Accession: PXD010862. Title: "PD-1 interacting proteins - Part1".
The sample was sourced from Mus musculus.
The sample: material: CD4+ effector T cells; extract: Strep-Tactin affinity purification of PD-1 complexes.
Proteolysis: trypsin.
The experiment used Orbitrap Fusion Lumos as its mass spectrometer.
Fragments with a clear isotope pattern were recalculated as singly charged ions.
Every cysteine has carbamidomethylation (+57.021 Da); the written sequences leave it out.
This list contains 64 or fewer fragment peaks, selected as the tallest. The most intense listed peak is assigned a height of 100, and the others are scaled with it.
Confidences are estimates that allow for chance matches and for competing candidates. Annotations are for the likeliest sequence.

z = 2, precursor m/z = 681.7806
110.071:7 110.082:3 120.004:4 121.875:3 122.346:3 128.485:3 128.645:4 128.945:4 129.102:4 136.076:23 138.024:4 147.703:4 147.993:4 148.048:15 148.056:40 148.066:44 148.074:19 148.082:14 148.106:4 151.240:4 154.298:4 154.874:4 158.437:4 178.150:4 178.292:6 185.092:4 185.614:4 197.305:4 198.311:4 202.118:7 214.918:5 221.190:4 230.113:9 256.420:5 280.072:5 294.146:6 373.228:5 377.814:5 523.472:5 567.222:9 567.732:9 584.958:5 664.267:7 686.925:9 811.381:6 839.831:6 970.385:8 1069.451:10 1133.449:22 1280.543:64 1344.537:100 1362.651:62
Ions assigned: 129.102 is y1-H2O+; 136.076 is imm(Y); 202.118 is a2+; 230.113 is b2+; 294.146 is y2+; 567.222 is y9++; 970.385 is y8+; 1069.451 is y9-CH4SO+; 1133.449 is y9+
Interpretation: QTYGDM[+15.9949]EVEM[+15.9949]K
Certainty: 90%
Other candidates: none found
Bond coverage: 3 of 10 | Precursor neutral mass: 1361.547 Da